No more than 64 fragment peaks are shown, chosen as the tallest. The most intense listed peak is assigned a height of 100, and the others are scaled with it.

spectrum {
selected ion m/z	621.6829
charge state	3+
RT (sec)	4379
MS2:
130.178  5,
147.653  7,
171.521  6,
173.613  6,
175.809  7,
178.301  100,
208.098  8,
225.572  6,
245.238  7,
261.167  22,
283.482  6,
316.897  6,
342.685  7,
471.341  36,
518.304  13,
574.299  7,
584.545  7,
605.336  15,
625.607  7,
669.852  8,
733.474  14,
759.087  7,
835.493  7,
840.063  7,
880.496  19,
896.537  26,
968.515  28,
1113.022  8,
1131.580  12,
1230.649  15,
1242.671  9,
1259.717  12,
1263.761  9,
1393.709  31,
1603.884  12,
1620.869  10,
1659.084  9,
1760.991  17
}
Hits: {"SRKESYSIYVYKVLK": 0.99}
Chemical formula: C87H139N21O24
Calculated monoisotopic mass: 1862.0302 Da
Cleavages seen: 9 of 14
What each peak is:
471.341 z4
733.474 z6
896.537 z7
1259.717 z10
1603.884 z13
880.496 z14^2+
261.167 c2
518.304 c4
605.336 c5
968.515 c8
1131.580 c9
1230.649 c10
1393.709 c11
1620.869 c13
1760.991 z14+H

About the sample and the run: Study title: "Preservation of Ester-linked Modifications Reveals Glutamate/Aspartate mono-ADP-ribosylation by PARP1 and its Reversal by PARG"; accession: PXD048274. Biological source: Homo sapiens. HPF1KO U2OS cells, 2 mM H2O2 10 min; whole cell or nuclear soluble lysate; acidic Arg-C Ultra digestion (pH 5, 3 h); anti-mono-ADPr peptide IP; Orbitrap Fusion Lumos with FAIMS, adenine-ion-triggered HCD or ETD fragmentation. Sample details: strain: U2OS; material: cells; genotype: HPF1 knockout; treatment: hydrogen peroxide; dose: 2 mM; time: 10 min; extract: whole cell lysate, mono-ADP-ribose peptide enrichment. Digest: trypsin. Instrument: Orbitrap Fusion Lumos (fragmentation by ETD).